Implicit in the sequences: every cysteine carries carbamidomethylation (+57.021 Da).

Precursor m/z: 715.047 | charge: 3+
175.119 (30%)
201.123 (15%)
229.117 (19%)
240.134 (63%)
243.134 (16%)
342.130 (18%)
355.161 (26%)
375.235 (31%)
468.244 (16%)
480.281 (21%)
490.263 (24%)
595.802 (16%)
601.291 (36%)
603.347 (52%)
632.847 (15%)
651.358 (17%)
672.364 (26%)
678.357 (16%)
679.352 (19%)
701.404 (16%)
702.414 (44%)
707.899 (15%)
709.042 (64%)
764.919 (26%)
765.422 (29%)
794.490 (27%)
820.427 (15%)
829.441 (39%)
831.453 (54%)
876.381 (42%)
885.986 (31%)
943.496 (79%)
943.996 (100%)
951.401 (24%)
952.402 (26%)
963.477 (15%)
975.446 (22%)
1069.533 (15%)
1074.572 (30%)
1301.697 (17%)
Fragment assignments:
* 175.119 = y1
* 375.235 = y3
* 490.263 = y4
* 603.347 = y5
* 702.414 = y6
* 831.453 = y7
* 480.281 = y8²⁺
* 1074.572 = y9
* 1301.697 = y11
* 651.358 = y11²⁺
* 707.899 = y12²⁺
* 764.919 = y13²⁺
* 829.441 = y14²⁺
* 885.986 = y15²⁺
* 943.496 = y16²⁺
* 820.427 = y14-H2O²⁺
* 240.134 = b2-H2O
* 355.161 = b3-H2O
* 468.244 = b4-H2O
* 709.042 = p-H2O³⁺
* 201.123 = internal-SI
* 229.117 = internal-DL
* 243.134 = internal-LE
* 765.422 = y13²⁺ M+1
* 943.996 = y16²⁺ M+1
Possible identities:
  EKDLENLNLDKEVLDSIR (confident)
PTMs: none
Molecular formula: C91H155N25O34
Backbone bonds with an ion: 14 of 17
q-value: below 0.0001
Stretches of unproven order: E1-K2, N8-L9, S16-I17

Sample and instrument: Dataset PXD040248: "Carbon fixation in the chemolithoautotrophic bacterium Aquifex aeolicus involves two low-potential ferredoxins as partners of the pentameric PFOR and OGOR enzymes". Sample origin: Aquifex aeolicus. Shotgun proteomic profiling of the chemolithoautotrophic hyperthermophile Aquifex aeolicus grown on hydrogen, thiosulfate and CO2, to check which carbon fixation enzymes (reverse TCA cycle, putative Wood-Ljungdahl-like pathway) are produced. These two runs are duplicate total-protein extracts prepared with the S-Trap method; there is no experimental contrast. The sample: strain: VF5; material: cells; medium: SME mineral medium with H2/CO2 and thiosulfate; time: late exponential phase; extract: soluble fraction. Protein cleavage by trypsin. Spectra from Q Exactive, fragmentation method HCD.